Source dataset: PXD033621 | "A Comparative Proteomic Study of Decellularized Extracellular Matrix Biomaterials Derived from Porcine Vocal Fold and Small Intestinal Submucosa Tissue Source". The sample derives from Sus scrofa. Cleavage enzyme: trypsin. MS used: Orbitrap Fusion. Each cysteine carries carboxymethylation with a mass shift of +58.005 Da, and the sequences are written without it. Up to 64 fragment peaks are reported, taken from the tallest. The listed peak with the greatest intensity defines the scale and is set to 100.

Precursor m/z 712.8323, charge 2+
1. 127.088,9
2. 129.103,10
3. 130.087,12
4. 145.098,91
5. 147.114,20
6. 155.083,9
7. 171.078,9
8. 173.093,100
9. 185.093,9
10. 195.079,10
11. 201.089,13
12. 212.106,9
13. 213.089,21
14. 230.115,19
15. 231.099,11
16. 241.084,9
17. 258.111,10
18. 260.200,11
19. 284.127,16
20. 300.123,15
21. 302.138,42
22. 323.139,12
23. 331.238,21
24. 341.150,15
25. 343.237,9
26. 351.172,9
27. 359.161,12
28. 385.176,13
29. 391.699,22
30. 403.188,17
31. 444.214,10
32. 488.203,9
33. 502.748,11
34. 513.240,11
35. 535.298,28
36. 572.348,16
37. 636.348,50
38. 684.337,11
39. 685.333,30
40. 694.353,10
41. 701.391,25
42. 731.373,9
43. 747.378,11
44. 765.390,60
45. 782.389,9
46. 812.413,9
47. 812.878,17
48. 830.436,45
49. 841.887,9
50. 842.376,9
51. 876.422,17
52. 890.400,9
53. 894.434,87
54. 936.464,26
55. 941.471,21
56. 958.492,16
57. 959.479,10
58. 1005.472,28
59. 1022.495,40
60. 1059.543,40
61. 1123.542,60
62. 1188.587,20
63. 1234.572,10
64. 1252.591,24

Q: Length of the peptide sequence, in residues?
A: A total of 13 residues.

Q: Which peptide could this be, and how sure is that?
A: TAETQEETGM(ox)ALK
Assignment confidence: 0.99

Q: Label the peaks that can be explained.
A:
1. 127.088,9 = unassigned
2. 129.103,10 = y_1-H2O+
3. 130.087,12 = y_1-NH3+
4. 145.098,91 = a_2+
5. 147.114,20 = y_1+
6. 155.083,9 = b_2-H2O+
7. 171.078,9 = unassigned
8. 173.093,100 = b_2+
9. 185.093,9 = unassigned
10. 195.079,10 = unassigned
11. 201.089,13 = int AE
12. 212.106,9 = int TQ-H2O
13. 213.089,21 = int ET-H2O
14. 230.115,19 = int TQ
15. 231.099,11 = int ET
16. 241.084,9 = unassigned
17. 258.111,10 = int QE
18. 260.200,11 = y_2+
19. 284.127,16 = b_3-H2O+
20. 300.123,15 = unassigned
21. 302.138,42 = b_3+
22. 323.139,12 = unassigned
23. 331.238,21 = y_3+
24. 341.150,15 = int ETQ-H2O
25. 343.237,9 = unassigned
26. 351.172,9 = unassigned
27. 359.161,12 = int ETQ
28. 385.176,13 = b_4-H2O+
29. 391.699,22 = unassigned
30. 403.188,17 = b_4+
31. 444.214,10 = unassigned
32. 488.203,9 = int ETQE
33. 502.748,11 = y_9-H2O++
34. 513.240,11 = b_5-H2O+
35. 535.298,28 = y_5+
36. 572.348,16 = y_6-CH4SO+
37. 636.348,50 = y_6+
38. 684.337,11 = unassigned
39. 685.333,30 = unassigned
40. 694.353,10 = unassigned
41. 701.391,25 = y_7-CH4SO+
42. 731.373,9 = unassigned
43. 747.378,11 = y_7-H2O+
44. 765.390,60 = y_7+
45. 782.389,9 = unassigned
46. 812.413,9 = unassigned
47. 812.878,17 = unassigned
48. 830.436,45 = y_8-CH4SO+
49. 841.887,9 = unassigned
50. 842.376,9 = unassigned
51. 876.422,17 = y_8-H2O+
52. 890.400,9 = unassigned
53. 894.434,87 = y_8+
54. 936.464,26 = unassigned
55. 941.471,21 = unassigned
56. 958.492,16 = y_9-CH4SO+
57. 959.479,10 = unassigned
58. 1005.472,28 = y_9-NH3+
59. 1022.495,40 = y_9+
60. 1059.543,40 = y_10-CH4SO+
61. 1123.542,60 = y_10+
62. 1188.587,20 = y_11-CH4SO+
63. 1234.572,10 = y_11-H2O+
64. 1252.591,24 = y_11+